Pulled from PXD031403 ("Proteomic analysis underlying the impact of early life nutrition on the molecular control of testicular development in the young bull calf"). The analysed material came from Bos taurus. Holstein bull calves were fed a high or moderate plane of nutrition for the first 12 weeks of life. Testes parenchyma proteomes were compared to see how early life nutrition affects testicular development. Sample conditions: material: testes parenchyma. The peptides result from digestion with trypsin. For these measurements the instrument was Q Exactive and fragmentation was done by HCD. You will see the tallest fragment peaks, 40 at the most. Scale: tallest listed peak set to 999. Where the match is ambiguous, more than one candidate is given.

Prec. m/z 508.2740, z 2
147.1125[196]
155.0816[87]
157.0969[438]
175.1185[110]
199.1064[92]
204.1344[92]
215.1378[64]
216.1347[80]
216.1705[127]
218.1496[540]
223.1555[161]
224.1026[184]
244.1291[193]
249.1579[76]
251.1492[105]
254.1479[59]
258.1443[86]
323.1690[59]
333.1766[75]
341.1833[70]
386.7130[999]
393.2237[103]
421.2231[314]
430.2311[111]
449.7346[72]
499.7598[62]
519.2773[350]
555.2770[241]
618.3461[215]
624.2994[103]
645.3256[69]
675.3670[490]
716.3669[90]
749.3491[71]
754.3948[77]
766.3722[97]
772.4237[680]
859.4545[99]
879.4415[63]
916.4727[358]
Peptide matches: {"VGSPGVSVN(+0.98)AK": "99%"}
Matched intensity: 77% | Protein match: AHNAK nucleoprotein (AHNAK, A0A3Q1NE82) | Organism: Bos taurus | Measured neutral mass: 1014.533 Da
Fragment annotation:
147.1125[196] "y1"
155.0816[87] "int(PG)"
157.0969[438] "b2"
175.1185[110] "unknown"
199.1064[92] "unknown"
204.1344[92] "unknown"
215.1378[64] "unknown"
216.1347[80] "a3"
216.1705[127] "unknown"
218.1496[540] "y2"
223.1555[161] "unknown"
224.1026[184] "unknown"
244.1291[193] "b3"
249.1579[76] "unknown"
251.1492[105] "unknown"
254.1479[59] "int(PGV)"
258.1443[86] "unknown"
323.1690[59] "b4-18"
333.1766[75] "y3"
341.1833[70] "b4"
386.7130[999] "y8(2+)"
393.2237[103] "unknown"
421.2231[314] "y9-18(2+)"
430.2311[111] "y9(2+)"
449.7346[72] "y10-18(2+)"
499.7598[62] "prec-17(2+)"
519.2773[350] "y5"
555.2770[241] "int(PGVSVN(+0.98))"
618.3461[215] "y6"
624.2994[103] "unknown"
645.3256[69] "unknown"
675.3670[490] "y7"
716.3669[90] "unknown"
749.3491[71] "unknown"
754.3948[77] "unknown"
766.3722[97] "unknown"
772.4237[680] "y8"
859.4545[99] "y9"
879.4415[63] "unknown"
916.4727[358] "y10"